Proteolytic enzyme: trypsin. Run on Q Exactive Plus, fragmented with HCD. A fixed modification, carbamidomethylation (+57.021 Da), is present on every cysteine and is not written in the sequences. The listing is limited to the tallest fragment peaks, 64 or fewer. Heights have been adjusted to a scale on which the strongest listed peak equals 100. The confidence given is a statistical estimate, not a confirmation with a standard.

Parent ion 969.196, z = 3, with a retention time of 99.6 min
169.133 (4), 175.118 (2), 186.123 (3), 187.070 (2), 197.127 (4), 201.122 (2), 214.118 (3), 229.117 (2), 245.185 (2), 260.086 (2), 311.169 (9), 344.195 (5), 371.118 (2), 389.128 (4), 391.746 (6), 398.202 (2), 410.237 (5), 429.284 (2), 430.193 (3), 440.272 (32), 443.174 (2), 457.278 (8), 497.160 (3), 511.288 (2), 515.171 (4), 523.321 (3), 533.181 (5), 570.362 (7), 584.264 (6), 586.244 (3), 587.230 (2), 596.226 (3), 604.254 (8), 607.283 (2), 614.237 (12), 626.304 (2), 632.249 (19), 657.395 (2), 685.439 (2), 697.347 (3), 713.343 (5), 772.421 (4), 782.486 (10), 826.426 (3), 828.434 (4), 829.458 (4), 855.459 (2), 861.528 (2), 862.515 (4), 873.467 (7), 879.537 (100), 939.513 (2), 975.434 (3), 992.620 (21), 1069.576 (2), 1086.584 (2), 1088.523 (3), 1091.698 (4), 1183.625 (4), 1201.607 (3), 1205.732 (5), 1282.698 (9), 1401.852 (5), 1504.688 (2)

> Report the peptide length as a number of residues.
Its length is 28 residues.

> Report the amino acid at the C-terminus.
R = arginine.

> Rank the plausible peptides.
SDGESGVPVFLISDTPVNVLPPGLNLLR
Probability correct: 0.99
Not ruled out: none

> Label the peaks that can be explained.
y_1 at 175.118; y_6 at 685.439; y_7 at 782.486; y_7^2 at 391.746; y_8 at 879.537; y_8^2 at 440.272; y_9 at 992.620; y_10 at 1091.698; y_11 at 1205.732; y_13 at 1401.852; b_3 at 260.086; b_4 at 389.128; b_6 at 533.181; b_7 at 632.249; b_10 at 975.434; b_11 at 1088.523; b_12 at 1201.607; y_8-NH3 at 862.515; b_4-H2O at 371.118; b_6-H2O at 515.171; b_7-H2O at 614.237; a_7 at 604.254; internal VP-CO at 169.133; internal VN-CO at 186.123; internal GE at 187.070; internal VP at 197.127; internal IS at 201.122; internal VN at 214.118; internal PVN at 311.169; internal PVF at 344.195; internal PVNV at 410.237; internal PVFL at 457.278; internal PVNVL at 523.321; internal PVFLI at 570.362; internal PVFLIS at 657.395

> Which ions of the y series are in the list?
y1, y6, y7, y8, y9, y10, y11 and y13.